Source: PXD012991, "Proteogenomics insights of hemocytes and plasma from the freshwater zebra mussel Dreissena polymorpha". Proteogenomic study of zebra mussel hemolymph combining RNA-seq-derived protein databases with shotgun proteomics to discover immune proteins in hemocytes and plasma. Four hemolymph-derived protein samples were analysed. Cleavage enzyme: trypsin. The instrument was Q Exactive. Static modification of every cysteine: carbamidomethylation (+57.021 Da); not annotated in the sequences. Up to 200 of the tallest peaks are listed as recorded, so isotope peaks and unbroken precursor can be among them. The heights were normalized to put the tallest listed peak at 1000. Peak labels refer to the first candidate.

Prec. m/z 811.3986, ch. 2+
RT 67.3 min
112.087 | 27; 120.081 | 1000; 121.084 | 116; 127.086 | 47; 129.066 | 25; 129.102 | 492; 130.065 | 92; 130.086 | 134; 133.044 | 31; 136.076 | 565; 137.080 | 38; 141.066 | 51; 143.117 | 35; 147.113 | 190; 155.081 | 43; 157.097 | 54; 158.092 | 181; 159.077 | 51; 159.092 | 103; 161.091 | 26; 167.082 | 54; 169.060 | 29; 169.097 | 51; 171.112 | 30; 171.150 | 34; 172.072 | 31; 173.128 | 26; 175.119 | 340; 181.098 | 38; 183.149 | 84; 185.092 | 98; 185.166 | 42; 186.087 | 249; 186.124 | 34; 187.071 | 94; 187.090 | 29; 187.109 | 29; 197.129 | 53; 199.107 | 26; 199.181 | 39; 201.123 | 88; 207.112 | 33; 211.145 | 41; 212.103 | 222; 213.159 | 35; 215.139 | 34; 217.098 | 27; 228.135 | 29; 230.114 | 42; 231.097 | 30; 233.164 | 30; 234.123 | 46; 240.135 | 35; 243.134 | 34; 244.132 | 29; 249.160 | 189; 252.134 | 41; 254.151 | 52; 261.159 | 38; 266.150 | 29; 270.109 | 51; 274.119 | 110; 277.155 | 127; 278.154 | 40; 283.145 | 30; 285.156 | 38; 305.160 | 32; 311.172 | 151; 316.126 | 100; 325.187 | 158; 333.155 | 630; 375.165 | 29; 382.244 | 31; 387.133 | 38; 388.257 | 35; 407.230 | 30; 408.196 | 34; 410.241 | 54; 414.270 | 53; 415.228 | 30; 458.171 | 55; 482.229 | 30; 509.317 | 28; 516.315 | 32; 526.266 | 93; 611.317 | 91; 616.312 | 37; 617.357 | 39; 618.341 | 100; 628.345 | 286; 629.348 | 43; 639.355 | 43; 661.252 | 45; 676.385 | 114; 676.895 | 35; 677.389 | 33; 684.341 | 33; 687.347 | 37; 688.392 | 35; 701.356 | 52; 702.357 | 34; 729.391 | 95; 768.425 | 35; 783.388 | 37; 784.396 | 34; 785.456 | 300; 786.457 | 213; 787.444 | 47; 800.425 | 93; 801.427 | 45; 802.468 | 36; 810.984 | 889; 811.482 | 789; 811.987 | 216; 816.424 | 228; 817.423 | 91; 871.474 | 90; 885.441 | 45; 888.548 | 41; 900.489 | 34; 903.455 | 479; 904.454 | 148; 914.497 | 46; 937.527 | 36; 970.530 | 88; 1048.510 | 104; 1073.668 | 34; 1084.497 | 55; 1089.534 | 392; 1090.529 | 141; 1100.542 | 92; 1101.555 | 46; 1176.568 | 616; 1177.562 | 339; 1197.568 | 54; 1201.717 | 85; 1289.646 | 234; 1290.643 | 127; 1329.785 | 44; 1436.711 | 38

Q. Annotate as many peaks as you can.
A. y1 +R at 175.119; y5 at 628.345; y6 +T at 729.391; y7 +S at 816.424; y8 +S at 903.455; y9 +W at 1089.534; y10 +S at 1176.568; y11 +L at 1289.646; y12 +F at 1436.711; b2 +NA at 186.087; b3 +F at 333.155; y5-17 at 611.317; y8-18 at 885.441; b2-17 at 169.060; b3-17 at 316.126; a2 at 158.092; a3 at 305.160; int TP-28 at 171.112; int LS-28 at 173.128; int TP-18 at 181.098; int PV at 197.129; int TP at 199.107; int LS at 201.123; int VQ at 228.135; int FL-28 at 233.164; int FL at 261.159; int SW at 274.119; int PVQ at 325.187; imm. R-17 at 112.087; imm. F at 120.081; imm. W at 159.092; imm. F+i at 121.084; b2+i at 187.090; y5+i at 629.348; y7+i at 817.423; y8+i at 904.454; y9+i at 1090.529; y10+i at 1177.562; y11+i at 1290.643

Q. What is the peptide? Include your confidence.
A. NAFLSWSSTPVQER, very strong, 99%

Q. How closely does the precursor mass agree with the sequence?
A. The error is -4.3 ppm, given a calculated m/z of 811.4021.

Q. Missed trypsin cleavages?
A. There are none.

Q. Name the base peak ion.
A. m/z 120.081 = imm. F; the immonium ion of phenylalanine.